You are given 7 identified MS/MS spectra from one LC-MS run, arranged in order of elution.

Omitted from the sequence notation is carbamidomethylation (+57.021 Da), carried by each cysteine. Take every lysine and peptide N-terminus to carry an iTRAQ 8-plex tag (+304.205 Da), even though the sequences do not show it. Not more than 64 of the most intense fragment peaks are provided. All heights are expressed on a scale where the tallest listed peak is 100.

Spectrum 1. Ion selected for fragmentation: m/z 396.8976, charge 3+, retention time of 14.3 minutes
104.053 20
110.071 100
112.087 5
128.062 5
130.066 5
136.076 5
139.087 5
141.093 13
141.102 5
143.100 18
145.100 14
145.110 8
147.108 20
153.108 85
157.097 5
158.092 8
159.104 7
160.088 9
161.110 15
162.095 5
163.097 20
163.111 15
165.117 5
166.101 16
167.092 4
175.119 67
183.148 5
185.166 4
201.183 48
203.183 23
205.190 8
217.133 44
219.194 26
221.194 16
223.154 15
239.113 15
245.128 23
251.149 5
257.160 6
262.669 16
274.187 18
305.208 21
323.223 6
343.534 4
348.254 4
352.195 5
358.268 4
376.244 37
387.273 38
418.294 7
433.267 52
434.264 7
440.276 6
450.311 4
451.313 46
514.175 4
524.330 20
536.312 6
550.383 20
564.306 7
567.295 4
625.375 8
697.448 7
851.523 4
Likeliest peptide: AGMTHIVR
Assignment confidence: 99%
Peak labels: 110.071 [immonium H]; 175.119 [y1]; 433.267 [b2]; 387.273 [y3]; 376.244 [b1]; 524.330 [y4]; 104.053 [immonium M]; 274.187 [y2]; 262.669 [y4^2+]; 625.375 [y5]; 158.092 [y1-17]; 564.306 [b3]; 536.312 [a3]; 257.160 [y2-17]; 112.087 [immonium R-17]; 352.195 [int. THI]; 348.254 [a1]

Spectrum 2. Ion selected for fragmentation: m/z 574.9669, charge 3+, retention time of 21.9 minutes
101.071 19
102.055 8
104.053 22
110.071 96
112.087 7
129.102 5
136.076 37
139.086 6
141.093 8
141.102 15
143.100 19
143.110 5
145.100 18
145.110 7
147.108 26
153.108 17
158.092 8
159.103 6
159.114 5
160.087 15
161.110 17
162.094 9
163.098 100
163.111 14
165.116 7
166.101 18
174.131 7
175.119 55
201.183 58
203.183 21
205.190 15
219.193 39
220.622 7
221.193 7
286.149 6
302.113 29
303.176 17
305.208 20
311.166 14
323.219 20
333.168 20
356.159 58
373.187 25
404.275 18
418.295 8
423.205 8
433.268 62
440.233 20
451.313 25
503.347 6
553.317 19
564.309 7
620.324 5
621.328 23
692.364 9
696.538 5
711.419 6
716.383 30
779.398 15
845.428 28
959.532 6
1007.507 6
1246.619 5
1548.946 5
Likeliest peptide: QMGASVEYLHQR
Assignment confidence: 99%
Peak labels: 110.071 [immonium H]; 433.268 [b1]; 175.119 [y1]; 136.076 [immonium Y]; 716.383 [y5]; 845.428 [y6]; 621.328 [b3]; 104.053 [immonium M]; 440.233 [y3]; 305.208 [intact tag]; 553.317 [y4]; 101.071 [immonium Q]; 303.176 [y2]; 779.398 [b5]; 692.364 [b4]; 158.092 [y1-17]; 423.205 [y3-17]; 102.055 [immonium E]; 564.309 [b2]; 220.622 [y3^2+]; 112.087 [immonium R-17]; 1007.507 [b7]; 286.149 [y2-17]

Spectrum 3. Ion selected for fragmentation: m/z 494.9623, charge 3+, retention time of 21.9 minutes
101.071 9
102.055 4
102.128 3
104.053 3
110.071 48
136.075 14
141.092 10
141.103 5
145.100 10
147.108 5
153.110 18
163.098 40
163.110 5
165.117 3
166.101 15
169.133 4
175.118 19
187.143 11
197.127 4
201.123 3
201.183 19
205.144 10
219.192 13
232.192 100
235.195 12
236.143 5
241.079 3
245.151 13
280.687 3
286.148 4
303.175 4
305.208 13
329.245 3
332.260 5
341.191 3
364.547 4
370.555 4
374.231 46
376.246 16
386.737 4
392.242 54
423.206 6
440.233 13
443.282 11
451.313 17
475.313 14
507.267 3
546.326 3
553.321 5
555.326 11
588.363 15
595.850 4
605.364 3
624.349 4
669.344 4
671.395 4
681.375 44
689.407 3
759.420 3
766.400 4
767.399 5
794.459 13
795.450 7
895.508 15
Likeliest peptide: SPVTLGALHQR
Assignment confidence: 99%
Peak labels: 392.242 [b1]; 110.071 [immonium H]; 681.375 [y6]; 175.118 [y1]; 895.508 [y8]; 588.363 [b3]; 305.208 [intact tag]; 794.459 [y7]; 440.233 [y3]; 101.071 [immonium Q]; 423.206 [y3-17]; 553.321 [y4]; 303.175 [y2]; 286.148 [y2-17]; 671.395 [b4-18]; 624.349 [y5]; 364.547 [y10^3+]; 689.407 [b4]; 341.191 [y6^2+]

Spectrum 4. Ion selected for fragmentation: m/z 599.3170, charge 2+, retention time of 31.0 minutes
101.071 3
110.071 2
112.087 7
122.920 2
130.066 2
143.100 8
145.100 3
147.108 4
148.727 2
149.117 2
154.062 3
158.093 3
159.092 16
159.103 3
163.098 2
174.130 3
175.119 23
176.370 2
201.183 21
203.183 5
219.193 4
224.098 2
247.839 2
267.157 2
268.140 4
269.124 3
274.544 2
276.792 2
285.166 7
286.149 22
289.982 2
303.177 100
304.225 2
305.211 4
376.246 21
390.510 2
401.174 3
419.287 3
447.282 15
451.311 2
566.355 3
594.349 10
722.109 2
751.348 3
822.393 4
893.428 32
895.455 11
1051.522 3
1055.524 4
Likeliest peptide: AAFWDQR
Assignment confidence: 90%
Peak labels: 303.177 [y2]; 175.119 [y1]; 286.149 [y2-17]; 376.246 [b1]; 159.092 [immonium W]; 447.282 [b2]; 895.455 [b5]; 594.349 [b3]; 112.087 [immonium R-17]; 285.166 [y2-18]; 305.211 [intact tag]; 822.393 [y6]; 751.348 [y5]; 419.287 [a2]; 158.093 [y1-17]; 101.071 [immonium Q]; 566.355 [a3]; 401.174 [y3-17]

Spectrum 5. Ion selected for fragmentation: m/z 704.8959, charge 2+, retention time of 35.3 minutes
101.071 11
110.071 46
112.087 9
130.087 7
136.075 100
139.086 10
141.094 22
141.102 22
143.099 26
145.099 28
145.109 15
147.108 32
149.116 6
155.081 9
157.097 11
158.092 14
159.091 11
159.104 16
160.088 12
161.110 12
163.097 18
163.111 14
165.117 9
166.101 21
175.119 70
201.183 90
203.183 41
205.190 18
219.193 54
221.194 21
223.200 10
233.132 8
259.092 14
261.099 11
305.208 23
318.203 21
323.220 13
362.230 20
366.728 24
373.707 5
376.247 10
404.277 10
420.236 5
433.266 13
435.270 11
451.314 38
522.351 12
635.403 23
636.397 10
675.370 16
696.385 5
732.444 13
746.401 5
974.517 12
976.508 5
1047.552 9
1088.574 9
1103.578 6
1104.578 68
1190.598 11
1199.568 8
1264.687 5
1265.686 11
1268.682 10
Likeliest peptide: GANQAVELFR
Assignment confidence: 90%
Peak labels: 175.119 [y1]; 362.230 [b1]; 675.370 [b4]; 158.092 [y1-17]; 433.266 [b2]; 974.517 [b7]; 435.270 [y3]; 101.071 [immonium Q]; 112.087 [immonium R-17]; 1047.552 [y9]; 976.508 [y8]; 746.401 [b5]; 696.385 [prec-17^2+]

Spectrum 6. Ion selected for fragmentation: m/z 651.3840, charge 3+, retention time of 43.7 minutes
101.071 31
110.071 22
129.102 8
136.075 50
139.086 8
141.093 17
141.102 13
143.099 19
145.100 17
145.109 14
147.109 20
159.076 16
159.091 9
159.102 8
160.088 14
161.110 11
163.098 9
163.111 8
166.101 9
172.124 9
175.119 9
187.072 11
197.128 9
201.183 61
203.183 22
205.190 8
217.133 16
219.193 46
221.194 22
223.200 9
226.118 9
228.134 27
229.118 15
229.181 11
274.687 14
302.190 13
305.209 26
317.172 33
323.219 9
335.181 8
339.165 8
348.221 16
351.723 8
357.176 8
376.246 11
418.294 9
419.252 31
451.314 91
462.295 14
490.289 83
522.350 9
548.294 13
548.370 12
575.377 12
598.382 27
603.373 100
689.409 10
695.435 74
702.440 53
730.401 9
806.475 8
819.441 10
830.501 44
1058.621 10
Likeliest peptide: NAIVQIDAQPFK
Assignment confidence: 99%
Peak labels: 603.373 [b3]; 451.314 [y1]; 490.289 [b2]; 695.435 [y3]; 702.440 [b4]; 830.501 [b5]; 419.252 [b1]; 101.071 [immonium Q]; 228.134 [int. VQ]; 598.382 [y2]; 305.209 [intact tag]; 159.076 [int. DA-28]; 348.221 [y3^2+]; 229.118 [int. ID]; 462.295 [a2]; 575.377 [a3]; 187.072 [int. DA]; 226.118 [int. QP]; 357.176 [int. QID]

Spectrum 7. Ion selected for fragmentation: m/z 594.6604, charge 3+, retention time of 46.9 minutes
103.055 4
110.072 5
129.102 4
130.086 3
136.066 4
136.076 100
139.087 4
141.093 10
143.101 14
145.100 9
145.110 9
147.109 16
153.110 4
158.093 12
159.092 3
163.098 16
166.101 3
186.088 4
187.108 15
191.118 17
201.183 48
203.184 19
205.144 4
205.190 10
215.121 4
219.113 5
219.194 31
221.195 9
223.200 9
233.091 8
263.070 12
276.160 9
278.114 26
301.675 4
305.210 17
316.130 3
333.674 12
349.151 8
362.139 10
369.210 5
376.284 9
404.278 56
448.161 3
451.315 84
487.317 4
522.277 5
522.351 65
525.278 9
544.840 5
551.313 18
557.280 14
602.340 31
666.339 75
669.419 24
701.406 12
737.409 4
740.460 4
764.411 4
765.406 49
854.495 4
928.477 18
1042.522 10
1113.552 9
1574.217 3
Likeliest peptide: VM[Oxidation]DVYNAFAK
Assignment confidence: 99%
Peak labels: 136.076 [immonium Y]; 451.315 [y1]; 666.339 [b3]; 522.351 [y2]; 404.278 [b1]; 765.406 [b4]; 602.340 [b3-64]; 278.114 [int. YN]; 669.419 [y3]; 551.313 [b2]; 928.477 [b5]; 305.210 [intact tag]; 191.118 [int. AF-28]; 701.406 [b4-64]; 158.093 [int. NA-28]; 263.070 [int. M[Oxidation]D]; 1113.552 [b7]; 376.284 [a1]; 349.151 [int. YNA]; 219.113 [int. AF]; 740.460 [y4]; 854.495 [y5]; 186.088 [int. NA]; 737.409 [a4]; 487.317 [b2-64]

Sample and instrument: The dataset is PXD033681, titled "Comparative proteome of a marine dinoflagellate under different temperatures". Organism: Prorocentrum donghaiense. The study asks how temperature changes the proteome of the marine dinoflagellate Prorocentrum donghaiense. Cultures were acclimated semi-continuously at 19, 22, 25 and 28 °C, and two biological replicates per temperature were combined in one iTRAQ 8-plex set that was fractionated before LC-MS/MS. Sample details: material: cells; medium: K medium in filtered seawater (30 psu); itraq mix: 19, 22, 25 and 28 °C, two biological replicates each. Protein digestion was performed with trypsin. Fragmentation: HCD; instrument: Q Exactive.